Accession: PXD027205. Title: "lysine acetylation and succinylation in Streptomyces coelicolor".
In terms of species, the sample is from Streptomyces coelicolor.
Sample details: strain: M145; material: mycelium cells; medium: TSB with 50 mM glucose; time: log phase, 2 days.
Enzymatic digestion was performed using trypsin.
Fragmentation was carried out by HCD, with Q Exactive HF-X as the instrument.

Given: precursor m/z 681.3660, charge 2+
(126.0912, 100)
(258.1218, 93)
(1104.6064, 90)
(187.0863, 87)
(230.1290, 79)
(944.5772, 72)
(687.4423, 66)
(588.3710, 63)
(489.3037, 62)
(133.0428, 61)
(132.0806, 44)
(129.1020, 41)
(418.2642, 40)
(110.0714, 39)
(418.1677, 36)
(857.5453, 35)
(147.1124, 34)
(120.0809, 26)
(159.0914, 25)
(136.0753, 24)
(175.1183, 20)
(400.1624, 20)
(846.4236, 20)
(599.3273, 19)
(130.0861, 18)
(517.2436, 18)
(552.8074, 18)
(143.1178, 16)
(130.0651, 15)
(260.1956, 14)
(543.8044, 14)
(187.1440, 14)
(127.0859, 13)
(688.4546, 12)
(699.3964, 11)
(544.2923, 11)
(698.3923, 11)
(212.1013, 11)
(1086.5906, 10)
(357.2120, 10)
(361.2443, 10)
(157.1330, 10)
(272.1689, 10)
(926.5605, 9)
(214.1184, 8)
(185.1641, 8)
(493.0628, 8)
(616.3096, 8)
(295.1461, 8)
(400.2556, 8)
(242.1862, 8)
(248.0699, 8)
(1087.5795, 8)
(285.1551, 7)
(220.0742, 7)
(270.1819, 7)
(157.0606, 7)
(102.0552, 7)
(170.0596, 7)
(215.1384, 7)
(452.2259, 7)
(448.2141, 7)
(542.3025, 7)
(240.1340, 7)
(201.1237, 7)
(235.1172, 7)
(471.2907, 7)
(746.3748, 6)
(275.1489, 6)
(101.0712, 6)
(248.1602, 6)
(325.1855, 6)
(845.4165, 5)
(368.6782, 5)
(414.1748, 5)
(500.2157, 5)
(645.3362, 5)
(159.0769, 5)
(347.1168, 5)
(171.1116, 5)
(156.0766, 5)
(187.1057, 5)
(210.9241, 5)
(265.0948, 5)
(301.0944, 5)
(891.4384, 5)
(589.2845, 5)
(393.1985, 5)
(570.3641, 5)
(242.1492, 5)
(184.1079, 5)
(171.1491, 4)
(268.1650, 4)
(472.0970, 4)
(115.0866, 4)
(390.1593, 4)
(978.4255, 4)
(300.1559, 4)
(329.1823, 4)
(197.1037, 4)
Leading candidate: AWC[Carbamidomethyl]SK[Acetyl]VVAGTLK
Chance of being right: 0.99
Molecular formula: C61H100N16O17S
Mass error: +0.1 ppm
Backbone bonds with an ion: 10 of 11
Taxon: Streptomyces coelicolor
Neutral mass: 1360.717 Da
Peptide ends: one end was not made by the enzyme
Order taken from the database: A1-W2
Fragment matches: 147.1124 is y1+ | 260.1956 is y2+ | 361.2443 is y3+ | 418.2642 is y4+ | 489.3037 is y5+ | 588.3710 is y6+ | 687.4423 is y7+ | 857.5453 is y8+ | 944.5772 is y9+ | 1104.6064 is y10+ | 552.8074 is y10++ | 258.1218 is b2+ | 129.1020 is y1-H2O+ | 130.0861 is y1-NH3+ | 242.1862 is y2-H2O+ | 400.2556 is y4-H2O+ | 471.2907 is y5-H2O+ | 570.3641 is y6-H2O+ | 926.5605 is y9-H2O+ | 1086.5906 is y10-H2O+ | 1087.5795 is y10-NH3+ | 543.8044 is y10-H2O++ | 544.2923 is y10-NH3++ | 230.1290 is a2+ | 390.1593 is a3+ | 159.0769 is internal GT | 171.1116 is internal VA | 187.1440 is internal TL-CO | 215.1384 is internal TL | 220.0742 is internal C[Carbamidomethyl]S-CO | 248.0699 is internal C[Carbamidomethyl]S | 270.1819 is internal K[Acetyl]V | 329.1823 is internal VAGT | 347.1168 is internal WC[Carbamidomethyl] | 357.2120 is internal SK[Acetyl]V | 517.2436 is internal C[Carbamidomethyl]SK[Acetyl]V | 126.0912 is immonium K(ac)-NH3 | 133.0428 is immonium C(cam) | 143.1178 is immonium K(ac) | 159.0914 is immonium W